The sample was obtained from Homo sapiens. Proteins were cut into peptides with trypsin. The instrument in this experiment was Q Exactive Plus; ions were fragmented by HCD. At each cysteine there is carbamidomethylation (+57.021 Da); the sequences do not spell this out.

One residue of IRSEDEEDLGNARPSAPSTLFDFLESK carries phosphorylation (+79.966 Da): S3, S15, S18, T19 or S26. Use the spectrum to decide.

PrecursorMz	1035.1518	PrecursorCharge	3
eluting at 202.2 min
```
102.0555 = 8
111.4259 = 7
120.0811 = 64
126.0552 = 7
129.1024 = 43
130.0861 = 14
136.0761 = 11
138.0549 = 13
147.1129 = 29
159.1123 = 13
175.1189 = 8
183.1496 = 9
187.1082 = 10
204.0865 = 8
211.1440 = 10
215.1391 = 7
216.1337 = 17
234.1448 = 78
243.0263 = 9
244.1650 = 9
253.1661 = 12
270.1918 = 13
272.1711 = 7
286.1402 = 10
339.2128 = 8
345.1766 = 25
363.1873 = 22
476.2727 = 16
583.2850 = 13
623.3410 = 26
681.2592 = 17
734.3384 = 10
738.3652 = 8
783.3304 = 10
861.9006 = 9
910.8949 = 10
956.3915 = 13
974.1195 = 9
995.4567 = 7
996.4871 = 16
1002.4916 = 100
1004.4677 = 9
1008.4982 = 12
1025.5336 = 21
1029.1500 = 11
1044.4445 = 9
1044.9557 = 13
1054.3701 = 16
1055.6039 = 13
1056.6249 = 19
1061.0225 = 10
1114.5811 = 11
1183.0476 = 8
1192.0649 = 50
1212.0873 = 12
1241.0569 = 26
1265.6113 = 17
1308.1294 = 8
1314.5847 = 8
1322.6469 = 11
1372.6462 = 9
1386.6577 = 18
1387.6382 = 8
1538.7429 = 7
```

Site assignment: S3 (IRS(ph)EDEEDLGNARPSAPSTLFDFLESK). The site that agrees with b5 at 681.2592, y19++ at 1025.5336 and b8 at 1054.3701 is S3 and not S15. b5 at 681.2592, y19++ at 1025.5336 and b8 at 1054.3701 can be explained by S3 but not by S18. Localization to S3 is in line with b5 at 681.2592, y19++ at 1025.5336 and b8 at 1054.3701; localization to T19 is not.

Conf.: 0.99
Explained peaks: {"Imm-E": 102.0555, "Imm-F": 120.0811, "y1-H2O": 129.1024, "y1-NH3": 130.0861, "y1": 147.1129, "int. TL": 215.1391, "y2-H2O": 216.1337, "y2": 234.1448, "b2-NH3": 253.1661, "b2": 270.1918, "int. DLG": 286.1402, "b3-H3PO4": 339.2128, "y3-H2O": 345.1766, "y3": 363.1873, "y4": 476.2727, "b5-H3PO4": 583.2850, "y5": 623.3410, "b5": 681.2592, "b13-H3PO4++": 734.3384, "y6": 738.3652, "b13++": 783.3304, "b16-H3PO4++": 861.9006, "b16++": 910.8949, "b8-H3PO4": 956.3915, "p-H3PO4+++": 1002.4916, "b19-H3PO4++": 1004.4677, "y19++": 1025.5336, "p-H2O+++": 1029.1500, "b19-H2O++": 1044.4445, "b19-NH3++": 1044.9557, "b8": 1054.3701, "b20-H3PO4++": 1061.0225, "b22-H3PO4++": 1192.0649, "y22++": 1212.0873, "b22++": 1241.0569, "b23-H3PO4++": 1265.6113, "b23++": 1314.5847, "b25-H3PO4++": 1386.6577}